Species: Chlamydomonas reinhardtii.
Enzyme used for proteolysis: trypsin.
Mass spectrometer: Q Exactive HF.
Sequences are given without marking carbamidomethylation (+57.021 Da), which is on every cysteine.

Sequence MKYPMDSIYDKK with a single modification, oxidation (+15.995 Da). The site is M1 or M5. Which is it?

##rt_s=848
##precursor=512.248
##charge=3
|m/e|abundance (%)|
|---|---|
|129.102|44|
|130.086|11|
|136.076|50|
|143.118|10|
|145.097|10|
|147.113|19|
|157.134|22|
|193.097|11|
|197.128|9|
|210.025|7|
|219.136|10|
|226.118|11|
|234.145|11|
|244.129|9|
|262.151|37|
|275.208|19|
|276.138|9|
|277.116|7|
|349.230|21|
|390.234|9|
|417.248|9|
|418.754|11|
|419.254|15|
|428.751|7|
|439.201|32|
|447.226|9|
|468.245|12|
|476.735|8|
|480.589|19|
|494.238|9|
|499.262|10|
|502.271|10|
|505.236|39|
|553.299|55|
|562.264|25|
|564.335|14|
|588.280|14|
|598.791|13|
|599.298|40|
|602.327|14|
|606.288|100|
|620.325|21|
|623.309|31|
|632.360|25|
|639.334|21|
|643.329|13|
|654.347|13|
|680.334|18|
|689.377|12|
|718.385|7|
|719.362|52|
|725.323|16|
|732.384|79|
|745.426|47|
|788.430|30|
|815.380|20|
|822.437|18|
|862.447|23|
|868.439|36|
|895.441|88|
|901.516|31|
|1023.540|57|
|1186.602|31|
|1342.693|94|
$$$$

The modification must be on M1, not on M5, to fit b2+ at 276.138 and b3+ at 439.201. The site is M1, that is, M[Oxidation]KYPMDSIYDKK.

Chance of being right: 98%
Peak identities:
- 129.102: y1-H2O+
- 130.086: y1-NH3+
- 136.076: imm Y
- 147.113: y1+
- 275.208: y2+
- 276.138: b2+
- 390.234: y3+
- 439.201: b3+
- 553.299: y4+
- 868.439: y7+